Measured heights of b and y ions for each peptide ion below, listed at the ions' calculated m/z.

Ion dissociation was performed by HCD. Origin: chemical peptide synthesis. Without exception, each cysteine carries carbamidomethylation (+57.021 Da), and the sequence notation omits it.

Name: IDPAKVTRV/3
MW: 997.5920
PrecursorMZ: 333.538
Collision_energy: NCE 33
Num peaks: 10
118.086 2 y1
229.118 12 b2
274.187 5 y2
301.703 10 y5++
337.221 8 y6++
375.235 53 y3
385.748 28 y7++
474.303 84 y4
602.398 86 y5
673.436 100 y6

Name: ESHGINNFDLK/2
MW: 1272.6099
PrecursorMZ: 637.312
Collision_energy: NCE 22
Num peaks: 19
147.113 10 y1
260.197 42 y2
354.141 14 b3
375.224 5 y3
411.162 6 b4
507.717 4 b9++
522.292 2 y4
524.246 7 b5
529.275 100 y9++
572.791 21 y10++
636.335 4 y5
750.378 16 y6
752.332 2 b7
863.462 7 y7
899.401 3 b8
920.484 32 y8
1014.428 28 b9
1057.542 2 y9
1127.512 9 b10

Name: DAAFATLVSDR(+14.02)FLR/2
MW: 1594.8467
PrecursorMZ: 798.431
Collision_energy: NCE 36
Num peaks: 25
175.119 48 y1
187.071 63 b2
258.108 100 b3
288.203 6 y2
405.177 26 b4
435.271 12 y3
453.761 4 y7++
476.214 14 b5
510.303 6 y8++
560.827 8 y9++
577.262 10 b6
596.346 8 y10++
605.388 34 y4
669.880 17 y11++
690.346 3 b7
705.399 13 y12++
740.917 90 y13++
789.414 36 b8
807.447 5 y6
906.516 4 y7
1019.600 4 y8
1120.647 6 y9
1191.684 4 y10
1308.658 3 b12
1421.742 9 b13

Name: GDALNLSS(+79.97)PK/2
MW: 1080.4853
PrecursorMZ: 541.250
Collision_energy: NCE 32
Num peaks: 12
147.113 20 y1
173.056 29 b2
244.093 67 b3
244.166 38 y2
357.177 4 b4
411.164 17 y3
498.196 26 y4
584.304 5 b6
611.280 33 y5
725.323 100 y6
838.407 31 y7
909.444 20 y8

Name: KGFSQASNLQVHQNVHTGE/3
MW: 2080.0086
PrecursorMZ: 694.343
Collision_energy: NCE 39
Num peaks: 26
148.060 94 y1
186.124 37 b2
205.082 69 y2
306.130 28 y3
333.192 34 b3
420.224 16 b4
443.188 69 y4
461.212 34 y8++
467.243 22 b9++
531.272 16 b10++
548.283 41 b5
619.320 34 b6
649.336 28 b12++
656.300 28 y6
688.339 31 y12++
706.352 47 b7
713.365 31 b13++
770.387 66 b14++
784.358 19 y7
819.921 19 b15++
820.395 100 b8
921.417 31 y8
933.479 47 b9
1020.486 25 y9
1061.537 34 b10
1160.606 22 b11

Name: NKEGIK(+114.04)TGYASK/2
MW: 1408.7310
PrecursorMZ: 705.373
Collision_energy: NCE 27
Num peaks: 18
147.113 42 y1
234.145 26 y2
243.145 30 b2
305.182 20 y3
372.188 32 b3
429.209 9 b4
525.267 26 y5
542.293 24 b5
626.314 27 y6
632.320 9 b11++
648.351 67 y11++
784.431 13 b6
868.452 50 y7
1038.558 73 y9
1105.564 18 b9
1167.600 100 y10
1176.601 15 b10
1263.633 12 b11

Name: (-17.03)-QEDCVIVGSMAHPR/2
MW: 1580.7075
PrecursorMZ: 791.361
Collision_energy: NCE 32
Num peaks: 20
175.119 5 y1
241.082 8 b2
272.172 33 y2
356.109 18 b3
378.185 2 y7++
409.231 10 y3
427.719 3 y8++
480.268 8 y4
484.261 2 y9++
516.139 35 b4
611.308 8 y5
613.810 1 y11++
615.208 27 b5
698.340 12 y6
728.292 13 b6
755.362 100 y7
827.360 3 b7
854.430 88 y8
967.514 58 y9
1066.583 7 y10